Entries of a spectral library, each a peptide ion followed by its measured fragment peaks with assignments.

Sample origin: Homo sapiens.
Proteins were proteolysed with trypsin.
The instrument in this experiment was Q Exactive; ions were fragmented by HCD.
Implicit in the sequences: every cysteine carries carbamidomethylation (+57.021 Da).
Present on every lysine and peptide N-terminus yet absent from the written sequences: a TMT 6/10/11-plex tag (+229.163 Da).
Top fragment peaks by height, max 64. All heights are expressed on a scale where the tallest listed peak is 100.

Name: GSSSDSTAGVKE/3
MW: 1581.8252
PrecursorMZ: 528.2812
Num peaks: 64
125.071 4
145.097 4
148.060 5 y(1)+
153.066 10
158.092 4
171.076 5
175.119 20
183.113 4
185.056 8
230.170 99 tag ion
236.142 8
248.180 26
256.636 12
272.087 5
287.191 5 b(1)+
307.160 4
313.244 4
326.182 4
341.191 16
374.223 14 b(2)+
376.276 14
386.260 16
394.193 8
399.184 4
403.196 4
408.190 16
416.234 16
417.196 4
428.234 4
429.712 10
433.260 4 a(3)+
443.245 11 b(3)-H2O+
458.235 11
461.256 24 b(3)+
463.767 4
486.359 4
487.305 4 y(2)-H2O+
496.243 45
505.318 100 y(2)+
514.355 29 int(GVK)
520.292 8 a(4)+
530.277 28 b(4)-H2O+
548.287 31 b(4)+
563.269 13
585.393 8 int(AGVK)
587.279 12
591.329 4
599.298 9
604.386 17 y(3)+
613.312 14
661.408 84 y(4)+
663.314 99 b(5)+
677.312 16
686.344 15
732.337 37 b(6)-H2O+
732.441 25 y(5)+
750.347 29 b(6)+
823.399 10 a(7)+
833.384 31 b(7)-H2O+
834.376 9
851.392 11 b(7)+
900.359 5
922.433 4 b(8)+
979.456 16 b(9)+
Confidence: secure, 99%